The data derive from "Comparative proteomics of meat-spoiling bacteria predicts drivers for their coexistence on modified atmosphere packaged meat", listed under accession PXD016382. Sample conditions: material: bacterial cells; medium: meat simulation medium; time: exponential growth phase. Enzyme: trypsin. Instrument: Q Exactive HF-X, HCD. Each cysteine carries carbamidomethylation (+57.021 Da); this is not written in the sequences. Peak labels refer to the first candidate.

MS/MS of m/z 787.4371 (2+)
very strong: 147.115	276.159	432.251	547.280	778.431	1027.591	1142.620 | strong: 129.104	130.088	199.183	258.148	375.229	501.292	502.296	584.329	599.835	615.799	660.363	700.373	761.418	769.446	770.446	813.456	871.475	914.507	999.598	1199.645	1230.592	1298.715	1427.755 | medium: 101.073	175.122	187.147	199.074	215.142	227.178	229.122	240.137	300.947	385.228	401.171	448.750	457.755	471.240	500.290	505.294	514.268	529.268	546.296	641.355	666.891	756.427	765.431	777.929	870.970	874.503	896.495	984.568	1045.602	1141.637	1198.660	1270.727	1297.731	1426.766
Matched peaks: 147.115 -> y1 +K, 276.159 -> y2 +E, 375.229 -> y3 +V, 432.251 -> y4 +G, 547.280 -> y5 +N(deam), 660.363 -> y6 +I, 761.418 -> y7 +T, 874.503 -> y8 +L, 385.228 -> b3 +RVE, 514.268 -> b4 +E, 700.373 -> b6 +SV, 813.456 -> b7 +L, 914.507 -> b8 +T, 457.755 -> b8 2+, 1027.591 -> b9 +I, 1142.620 -> b10 +N(deam), 1199.645 -> b11 +G, 1298.715 -> b12 +V, 1427.755 -> b13 +E, 129.104 -> y1-H2O, 130.088 -> y1-NH3, 258.148 -> y2-H2O, 529.268 -> y5-H2O, 896.495 -> b8-H2O, 448.750 -> b8-H2O 2+, 505.294 -> b9-H2O 2+, 999.598 -> a9, 778.431 -> precursor-H2O 2+, 187.147 -> int LT-CO, 215.142 -> int LT, 229.122 -> int VE, 401.171 -> int N(deam)GVE
Candidates, best first:
  RVEESVLTIN(deam)GVEK - high
Molecular formula: C67H116N18O25
Calculated monoisotopic mass: 1572.8359 Da
Precursor error: +15.1 ppm
From protein: Copper chaperone CopZ (RAK27_05975, A0AAW9K1G3)
Organism: Carnobacterium maltaromaticum
Neutral mass: 1572.860 Da